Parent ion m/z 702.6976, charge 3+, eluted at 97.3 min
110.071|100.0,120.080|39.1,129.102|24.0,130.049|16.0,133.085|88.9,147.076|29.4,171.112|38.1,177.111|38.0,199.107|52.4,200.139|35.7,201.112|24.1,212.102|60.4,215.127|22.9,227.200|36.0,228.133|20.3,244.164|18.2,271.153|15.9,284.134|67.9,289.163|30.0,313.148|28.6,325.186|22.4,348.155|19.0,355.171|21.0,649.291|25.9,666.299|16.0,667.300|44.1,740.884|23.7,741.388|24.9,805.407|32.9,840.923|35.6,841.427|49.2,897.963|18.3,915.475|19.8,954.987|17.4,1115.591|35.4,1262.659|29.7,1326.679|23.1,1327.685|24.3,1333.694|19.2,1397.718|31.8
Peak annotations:
147.076,y1
284.134,y2
355.171,y3
915.475,y7
1115.591,y9
1262.659,y10
1333.694,y11
740.884,y12^2+
805.407,y13^2+
840.923,y14^2+
199.107,b2
313.148,b3
130.049,y1-NH3
171.112,a2
200.139,int NL-CO
212.102,int PN
228.133,int NL
325.186,int PNL
348.155,int AEF
110.071,immonium H
120.080,immonium F
741.388,y12^2+ iso1
841.427,y14^2+ iso1
Assignment: TPNLAEFAFSLYRQLAHQ (0.99)
PTMs: none; Calculated monoisotopic mass: 2105.0694 Da; Mass error: +0.7 ppm; Cleavages seen: 12 of 17; Protein match: Alpha-1-antitrypsin (SERPINA1, P01009); Position in protein: 51-68; Organism: Homo sapiens; Measured neutral mass: 2105.071 Da; Order taken from the database: T1-P2, S10-L11, Y12-L15

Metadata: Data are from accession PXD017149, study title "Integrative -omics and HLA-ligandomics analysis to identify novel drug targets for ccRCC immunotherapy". The sample originates from Homo sapiens. Sample details: material: tumor tissue; clinical group: clear cell renal cell carcinoma; extract: HLA class II peptides (Tü39 and L243 immunoprecipitation). The analysis was done without digesting the sample with a protease. Fragmentation was carried out by HCD, with LTQ Orbitrap as the instrument.